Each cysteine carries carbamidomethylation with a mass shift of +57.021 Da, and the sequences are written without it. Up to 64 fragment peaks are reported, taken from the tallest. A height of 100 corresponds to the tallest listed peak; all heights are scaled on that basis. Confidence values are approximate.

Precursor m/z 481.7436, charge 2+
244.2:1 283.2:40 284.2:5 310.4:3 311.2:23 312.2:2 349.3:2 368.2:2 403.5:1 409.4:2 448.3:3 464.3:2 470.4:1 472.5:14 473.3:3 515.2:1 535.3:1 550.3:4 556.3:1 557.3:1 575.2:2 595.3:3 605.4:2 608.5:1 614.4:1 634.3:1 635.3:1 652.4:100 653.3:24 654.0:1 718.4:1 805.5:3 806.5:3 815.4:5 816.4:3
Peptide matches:
- FYGFVMAK | 99%
Formula: C48H67N9O10S | Share of listed intensity explained: 82% | Protein's organism: Magallana gigas | Measured neutral mass: 961.473 Da
Fragment assignments: y4 448.3; y5 595.3; y6 652.4; y7 815.4; b2 311.2; b3 368.2; b7 816.4; a2 283.2; parent-H2O 2+ 472.5; y6 isotope 653.3

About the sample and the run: Sample species: Magallana gigas. Sample details: material: gill mitochondria; extract: phosphoprotein-enriched mitochondrial proteins. Proteolysis was carried out with trypsin. Fragmentation = CID. Low-resolution MS/MS; allow 0.5 m/z on fragment masses.